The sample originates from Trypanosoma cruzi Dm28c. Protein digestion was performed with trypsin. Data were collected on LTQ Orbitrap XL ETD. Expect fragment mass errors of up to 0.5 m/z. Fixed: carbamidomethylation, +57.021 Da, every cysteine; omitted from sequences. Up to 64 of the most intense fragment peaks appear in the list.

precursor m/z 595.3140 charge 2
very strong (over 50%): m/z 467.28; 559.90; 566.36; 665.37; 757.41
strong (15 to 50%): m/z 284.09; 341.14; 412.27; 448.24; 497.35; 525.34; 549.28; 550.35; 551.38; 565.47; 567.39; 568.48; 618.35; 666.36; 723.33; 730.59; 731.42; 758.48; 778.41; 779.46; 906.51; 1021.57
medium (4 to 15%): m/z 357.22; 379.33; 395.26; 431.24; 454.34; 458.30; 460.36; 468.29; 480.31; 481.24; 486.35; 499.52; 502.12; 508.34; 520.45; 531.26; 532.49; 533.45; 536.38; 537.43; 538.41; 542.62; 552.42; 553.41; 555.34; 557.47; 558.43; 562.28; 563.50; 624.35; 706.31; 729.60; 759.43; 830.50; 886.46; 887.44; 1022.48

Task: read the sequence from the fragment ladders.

A neutral mass of 1188.613 Da follows from the precursor at m/z 595.3140 with charge 2+.

y series read C-terminus first; origin at water plus a proton (19.018):
y? 467.28: +448.26 = a stretch that the mass alone does not identify
y? 566.36: +99.08 = V
y? 665.37: +99.01 = V
y? 778.41: +113.04 = L/I
y? 906.51: +128.10 = K/Q
y? 1021.57: +115.06 = D
Subtracting the last y ion from MH+: 168.05 = a gap (could be A + P, in either order)

We read the b series from the N-terminus, starting from a proton (1.007):
b? 284.09: +283.08 = a gap (could be P + W, in either order)
b? 412.27: +128.18 = K/Q
b? 525.34: +113.07 = L/I
b? 624.35: +99.01 = V
b? 723.33: +98.98 = V
b? 886.46: +163.13 = Y
What is left from the last b ion to MH+ less water: 285.15 = a gap (could be E + R, or V + W, in either order)

Reading, N- to C-terminus: <168.05>D(K/Q)LVVY<285.15> (unresolved stretches are given as masses). Leu and Ile weigh the same, so both are written L.

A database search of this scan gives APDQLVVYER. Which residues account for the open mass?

168.05: AP, 168.090 by calculation
285.15: ER, 285.144 by calculation
Peptide mass: 1188.614 Da (calculated).

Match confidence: 0.99
Labelled peaks:
467.28,y3
566.36,y4
665.37,y5
778.41,y6
906.51,y7
1021.57,y8
559.90,y9 2+
284.09,b3
412.27,b4
525.34,b5
624.35,b6
723.33,b7
886.46,b8
549.28,y4-NH3
468.29,y3 isotope
567.39,y4 isotope
666.36,y5 isotope
779.46,y6 isotope
1022.48,y8 isotope